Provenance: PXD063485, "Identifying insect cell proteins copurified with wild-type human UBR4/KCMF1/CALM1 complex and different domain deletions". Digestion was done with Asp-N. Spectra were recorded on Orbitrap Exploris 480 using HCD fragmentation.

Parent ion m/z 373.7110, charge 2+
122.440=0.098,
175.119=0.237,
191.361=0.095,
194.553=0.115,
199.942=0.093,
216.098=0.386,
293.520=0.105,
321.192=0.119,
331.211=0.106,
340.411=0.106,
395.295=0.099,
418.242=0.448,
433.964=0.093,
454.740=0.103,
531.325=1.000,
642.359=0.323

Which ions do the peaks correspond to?
175.119 is y1, 216.098 is b2, 331.211 is y3, 418.242 is y4, 531.325 is y5

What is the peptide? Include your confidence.
* TNISGVR	very strong

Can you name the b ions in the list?
b2.

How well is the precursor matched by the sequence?
The calculated m/z comes out at 373.7114, for an error of -1.1 ppm.

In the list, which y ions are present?
y1, y3, y4 and y5.

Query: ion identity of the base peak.
m/z 531.325 is assigned as y5, that is, the last 5 residues (ISGVR), charge 1+.